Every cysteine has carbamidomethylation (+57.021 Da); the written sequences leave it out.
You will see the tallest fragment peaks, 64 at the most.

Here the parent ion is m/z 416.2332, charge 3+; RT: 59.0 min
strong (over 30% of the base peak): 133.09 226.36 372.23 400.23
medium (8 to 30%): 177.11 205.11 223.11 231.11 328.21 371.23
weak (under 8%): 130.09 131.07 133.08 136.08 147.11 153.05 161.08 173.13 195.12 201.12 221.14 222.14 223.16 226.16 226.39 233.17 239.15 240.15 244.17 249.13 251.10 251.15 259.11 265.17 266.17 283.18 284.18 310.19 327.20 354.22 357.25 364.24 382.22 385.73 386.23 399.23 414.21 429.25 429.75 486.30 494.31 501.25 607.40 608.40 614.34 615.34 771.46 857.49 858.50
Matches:
#1 EFLSYLHLPK	90%
Formula: C61H91N13O15
Calculated monoisotopic mass: 1245.6758 Da
Protein: NEDD4-binding protein 3 (N4BP3, O15049)
Position in protein: 54-63
Species: Homo sapiens
Neutral mass: 1245.678 Da
Peak labels: 244.17 is y2, 136.08 is imm(Y), 357.25 is y3, 607.40 is y5, 147.11 is y1, 385.73 is y6^2+, 494.31 is y4, 429.25 is y7^2+, 130.09 is y1-NH3, 857.49 is y7, 259.11 is b2-H2O, 226.16 is y2-H2O

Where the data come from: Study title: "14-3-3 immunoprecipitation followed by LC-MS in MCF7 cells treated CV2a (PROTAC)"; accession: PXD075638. Organism of origin: Homo sapiens. The study tests whether a molecular glue-based PROTAC (CV2a), linking a 14-3-3/ERα stabilizer to a VHL ligand, stabilizes the 14-3-3/ERα complex in cells. MCF7 cells were treated with vehicle (DMSO) or 10 µM CV2a for 6 or 24 h, and endogenous 14-3-3 was immunoprecipitated and its interactors were profiled by label-free LC-MS/MS. Sample details: strain: MCF7; material: cells; extract: pan-14-3-3 immunoprecipitation. Enzymatic digestion was performed using trypsin. Mass spectrometer Orbitrap Exploris 480, fragmentation HCD.